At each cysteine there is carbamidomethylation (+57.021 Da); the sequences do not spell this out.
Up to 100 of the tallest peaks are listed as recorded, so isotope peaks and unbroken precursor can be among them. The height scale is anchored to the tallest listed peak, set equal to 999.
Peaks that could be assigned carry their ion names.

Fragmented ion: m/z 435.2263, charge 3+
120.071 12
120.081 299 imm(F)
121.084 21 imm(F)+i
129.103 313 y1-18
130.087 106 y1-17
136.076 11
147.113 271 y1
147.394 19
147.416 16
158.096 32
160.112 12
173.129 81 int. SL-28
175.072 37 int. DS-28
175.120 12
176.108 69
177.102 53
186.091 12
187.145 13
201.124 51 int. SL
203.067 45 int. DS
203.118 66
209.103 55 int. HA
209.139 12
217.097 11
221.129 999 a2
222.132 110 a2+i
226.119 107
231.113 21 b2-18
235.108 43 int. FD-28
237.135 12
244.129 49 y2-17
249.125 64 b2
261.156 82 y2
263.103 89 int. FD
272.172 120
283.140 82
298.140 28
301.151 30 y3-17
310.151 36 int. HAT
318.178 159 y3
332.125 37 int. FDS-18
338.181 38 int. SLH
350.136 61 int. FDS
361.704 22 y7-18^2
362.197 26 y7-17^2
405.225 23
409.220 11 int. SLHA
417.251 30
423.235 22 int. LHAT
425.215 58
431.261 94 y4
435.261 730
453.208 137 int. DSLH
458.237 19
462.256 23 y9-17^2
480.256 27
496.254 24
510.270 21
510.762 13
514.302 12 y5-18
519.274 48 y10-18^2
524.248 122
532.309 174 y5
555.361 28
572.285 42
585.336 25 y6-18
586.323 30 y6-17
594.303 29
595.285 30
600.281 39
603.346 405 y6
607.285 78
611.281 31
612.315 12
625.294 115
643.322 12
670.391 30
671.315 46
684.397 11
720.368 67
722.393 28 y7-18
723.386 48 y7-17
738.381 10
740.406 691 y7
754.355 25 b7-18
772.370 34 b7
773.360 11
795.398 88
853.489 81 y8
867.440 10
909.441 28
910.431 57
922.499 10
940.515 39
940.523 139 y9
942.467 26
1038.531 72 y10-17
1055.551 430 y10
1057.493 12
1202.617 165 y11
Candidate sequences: {"TFDSLHATIGNK": "confident"}
Modified residues: none; Molecular formula: C57H90N16O19; Calculated mass: 1302.6568 Da; Share of listed intensity explained: 69%; Bond coverage: 11 of 11; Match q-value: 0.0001; Neutral mass: 1302.657 Da; Order not shown by the fragments: none

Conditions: Species listed for the study: Spodoptera frugiperda and Trichoplusia ni. Conditions of this sample: strain: High Five; material: cells; extract: tryptic peptides, high pH reversed-phase prefractionated; method: MaxQuant Andromeda peak list, HCD FTMS. For digestion, trypsin was used. Note that fragments of known charge are reported as if singly charged.